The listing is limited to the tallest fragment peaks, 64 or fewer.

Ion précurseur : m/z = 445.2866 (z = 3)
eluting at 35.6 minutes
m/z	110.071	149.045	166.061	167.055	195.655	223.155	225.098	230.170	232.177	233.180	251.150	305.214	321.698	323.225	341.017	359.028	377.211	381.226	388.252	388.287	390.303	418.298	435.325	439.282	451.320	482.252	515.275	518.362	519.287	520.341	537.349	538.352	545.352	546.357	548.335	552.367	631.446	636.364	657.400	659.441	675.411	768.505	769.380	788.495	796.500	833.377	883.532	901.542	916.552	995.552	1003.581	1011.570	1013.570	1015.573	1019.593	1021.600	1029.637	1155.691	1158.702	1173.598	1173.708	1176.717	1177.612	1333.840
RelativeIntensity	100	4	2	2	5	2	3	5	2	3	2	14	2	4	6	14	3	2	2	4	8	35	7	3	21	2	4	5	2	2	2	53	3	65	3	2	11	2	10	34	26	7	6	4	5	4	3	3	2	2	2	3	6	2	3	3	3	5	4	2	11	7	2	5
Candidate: [TMTpro]-LGALHSK[TMTpro]
Estimated confidence: fair
Ions assigned: 110.07: immonium H, 223.16: internal-LH-CO, 225.10: internal-HS, 251.15: internal-LH, 305.21: whole tag, 390.30: a_1, 418.30: b_1, 439.28: prec-H2O+++, 451.32: y_1, 518.36: a_3, 520.34: y_2-H2O, 538.35: y_2, 546.36: b_3, 631.45: a_4, 657.40: y_3-H2O, 659.44: b_4, 675.41: y_3, 768.51: a_5, 788.50: y_4, 796.50: b_5, 883.53: b_6, 916.55: y_6, 1333.84: prec

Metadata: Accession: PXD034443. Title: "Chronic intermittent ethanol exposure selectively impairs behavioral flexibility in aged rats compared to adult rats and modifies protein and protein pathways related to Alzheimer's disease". Source species: Rattus norvegicus. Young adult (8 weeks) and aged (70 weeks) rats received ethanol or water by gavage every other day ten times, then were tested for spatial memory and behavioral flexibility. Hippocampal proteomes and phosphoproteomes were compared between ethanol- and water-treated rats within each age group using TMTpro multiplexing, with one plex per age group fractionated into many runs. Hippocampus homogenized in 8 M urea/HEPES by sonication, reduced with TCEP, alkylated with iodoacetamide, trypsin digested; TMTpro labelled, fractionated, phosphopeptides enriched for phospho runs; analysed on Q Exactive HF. Sample conditions: material: hippocampus; time: aged (70 weeks old at start); tmt mix: ethanol gavage and water gavage rats; fraction: 16. Proteins were cut into peptides with trypsin. Note that the instrument was Q Exactive HF.